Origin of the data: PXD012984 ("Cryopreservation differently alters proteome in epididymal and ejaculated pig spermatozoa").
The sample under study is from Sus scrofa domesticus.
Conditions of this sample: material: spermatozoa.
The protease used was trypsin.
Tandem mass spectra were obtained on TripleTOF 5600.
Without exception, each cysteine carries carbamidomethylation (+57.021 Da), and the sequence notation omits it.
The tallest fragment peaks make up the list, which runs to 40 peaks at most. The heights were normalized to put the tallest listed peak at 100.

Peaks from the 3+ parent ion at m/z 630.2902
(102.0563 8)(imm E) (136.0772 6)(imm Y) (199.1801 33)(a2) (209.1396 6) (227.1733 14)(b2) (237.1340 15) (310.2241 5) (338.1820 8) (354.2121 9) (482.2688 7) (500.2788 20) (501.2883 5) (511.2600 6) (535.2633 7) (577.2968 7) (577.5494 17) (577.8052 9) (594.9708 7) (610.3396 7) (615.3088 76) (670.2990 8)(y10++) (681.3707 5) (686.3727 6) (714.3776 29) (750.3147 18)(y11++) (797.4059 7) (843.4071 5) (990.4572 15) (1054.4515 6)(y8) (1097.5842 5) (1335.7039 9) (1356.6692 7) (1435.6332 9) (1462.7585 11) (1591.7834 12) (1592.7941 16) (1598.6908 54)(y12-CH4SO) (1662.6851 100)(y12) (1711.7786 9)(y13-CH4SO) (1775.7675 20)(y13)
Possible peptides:
- IIYCERPTTLCCM[Oxidation]R [90%]
Modified residues: oxidation on M13
Matched intensity: 44%
Stretches of unproven order: E5-R6, P7-R14